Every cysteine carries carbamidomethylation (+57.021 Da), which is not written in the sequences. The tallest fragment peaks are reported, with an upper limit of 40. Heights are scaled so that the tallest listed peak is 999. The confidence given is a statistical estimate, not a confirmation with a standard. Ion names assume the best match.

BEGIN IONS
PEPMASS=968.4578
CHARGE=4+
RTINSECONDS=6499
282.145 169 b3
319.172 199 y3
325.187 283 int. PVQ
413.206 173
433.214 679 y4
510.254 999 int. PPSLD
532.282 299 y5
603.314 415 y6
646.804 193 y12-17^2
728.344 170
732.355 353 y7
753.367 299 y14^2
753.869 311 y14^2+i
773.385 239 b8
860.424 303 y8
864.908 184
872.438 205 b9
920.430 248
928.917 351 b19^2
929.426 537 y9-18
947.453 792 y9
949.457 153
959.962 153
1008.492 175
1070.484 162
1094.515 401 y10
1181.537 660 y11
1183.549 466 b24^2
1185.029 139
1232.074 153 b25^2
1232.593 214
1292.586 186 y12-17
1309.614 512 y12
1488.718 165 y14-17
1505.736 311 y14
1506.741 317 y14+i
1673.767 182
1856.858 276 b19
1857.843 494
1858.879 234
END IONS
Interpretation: SPPSAGYLVMVSHGASADEPPSLDPVQSFSQEAVNSGR
Certainty: very likely
Could also be: none
Molecular formula: C166H256N46O59S
Calculated monoisotopic mass: 3869.8166 Da
Intensity explained: 79%
Measured neutral mass: 3869.802 Da
Order taken from the database: S1-P3, S4-L8, M10-E19, P20-D24, S36-R38

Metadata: Taxon: Cricetulus griseus. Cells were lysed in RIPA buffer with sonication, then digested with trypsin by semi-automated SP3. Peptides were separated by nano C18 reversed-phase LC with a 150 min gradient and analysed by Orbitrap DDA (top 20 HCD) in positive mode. Recorded for this sample: strain: CHO-K1 (monoclonal antibody producing); material: cells; medium: SFM-II; treatment: 37 °C (no shift). The enzyme used for digestion was trypsin. Acquisition: HCD on Orbitrap Eclipse.